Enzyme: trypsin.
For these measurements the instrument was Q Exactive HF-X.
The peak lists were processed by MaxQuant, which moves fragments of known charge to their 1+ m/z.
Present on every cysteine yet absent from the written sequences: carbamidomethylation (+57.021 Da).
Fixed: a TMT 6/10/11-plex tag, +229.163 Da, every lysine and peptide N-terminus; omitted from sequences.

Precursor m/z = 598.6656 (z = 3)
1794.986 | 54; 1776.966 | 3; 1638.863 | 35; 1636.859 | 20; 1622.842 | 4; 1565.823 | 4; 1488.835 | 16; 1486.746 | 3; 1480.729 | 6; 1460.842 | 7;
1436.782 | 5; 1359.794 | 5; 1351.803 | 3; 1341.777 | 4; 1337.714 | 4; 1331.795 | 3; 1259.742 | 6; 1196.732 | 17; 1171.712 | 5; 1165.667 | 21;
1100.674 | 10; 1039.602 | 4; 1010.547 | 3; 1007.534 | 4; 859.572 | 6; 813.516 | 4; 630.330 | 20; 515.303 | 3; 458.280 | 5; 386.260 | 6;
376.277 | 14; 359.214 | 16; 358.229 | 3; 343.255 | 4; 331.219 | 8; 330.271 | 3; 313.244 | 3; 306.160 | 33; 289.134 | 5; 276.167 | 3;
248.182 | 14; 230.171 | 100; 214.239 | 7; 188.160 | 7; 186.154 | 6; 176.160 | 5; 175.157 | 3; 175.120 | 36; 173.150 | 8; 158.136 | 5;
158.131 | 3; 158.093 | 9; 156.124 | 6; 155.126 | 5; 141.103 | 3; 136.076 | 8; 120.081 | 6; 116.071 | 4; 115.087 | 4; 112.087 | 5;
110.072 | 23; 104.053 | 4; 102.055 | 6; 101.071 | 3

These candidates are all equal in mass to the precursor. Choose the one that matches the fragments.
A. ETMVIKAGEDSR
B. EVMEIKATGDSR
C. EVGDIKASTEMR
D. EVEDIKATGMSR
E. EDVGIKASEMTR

The peptide is EVGDIKASTEMR (C).

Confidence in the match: 0.99
Peak assignments: 175.120 = y1 | 306.160 = y2 | 359.214 = b1 | 458.280 = b2 | 515.303 = b3 | 630.330 = b4 | 1100.674 = b6 | 1171.712 = b7 | 1359.794 = b9 | 1488.835 = b10 | 158.093 = y1-NH3 | 289.134 = y2-NH3 | 1341.777 = b9-H2O | 331.219 = a1 | 1331.795 = a9 | 1460.842 = a10 | 102.055 = immonium E | 104.053 = immonium M | 112.087 = immonium R-NH3 | 230.171 = whole tag